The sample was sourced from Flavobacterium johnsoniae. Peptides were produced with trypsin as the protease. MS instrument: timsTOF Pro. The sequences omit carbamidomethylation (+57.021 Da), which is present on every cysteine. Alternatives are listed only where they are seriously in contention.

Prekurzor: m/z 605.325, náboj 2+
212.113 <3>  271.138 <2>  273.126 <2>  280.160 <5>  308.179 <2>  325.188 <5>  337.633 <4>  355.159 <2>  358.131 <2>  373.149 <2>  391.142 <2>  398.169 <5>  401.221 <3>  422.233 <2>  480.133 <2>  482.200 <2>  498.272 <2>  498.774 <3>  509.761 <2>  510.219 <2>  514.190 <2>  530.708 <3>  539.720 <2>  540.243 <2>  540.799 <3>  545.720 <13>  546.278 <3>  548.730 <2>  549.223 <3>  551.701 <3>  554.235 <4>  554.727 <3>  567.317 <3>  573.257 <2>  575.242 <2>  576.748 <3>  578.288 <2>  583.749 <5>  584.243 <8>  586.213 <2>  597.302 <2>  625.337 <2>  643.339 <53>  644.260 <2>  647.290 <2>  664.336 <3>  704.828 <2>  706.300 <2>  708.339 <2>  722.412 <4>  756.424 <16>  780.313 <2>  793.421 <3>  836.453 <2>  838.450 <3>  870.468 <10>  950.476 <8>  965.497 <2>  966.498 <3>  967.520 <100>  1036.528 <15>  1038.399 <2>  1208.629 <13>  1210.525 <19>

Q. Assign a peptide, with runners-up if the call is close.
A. ELPNLPQDGVK
Confidence: very strong, 99%

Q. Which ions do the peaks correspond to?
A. internal LPN 325.188, internal PQDG 398.169, y10++ 540.799, b5 567.317, y6-H2O 625.337, y6 643.339, y7 756.424, y8 870.468, y9 967.520

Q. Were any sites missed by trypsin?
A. Count: 0.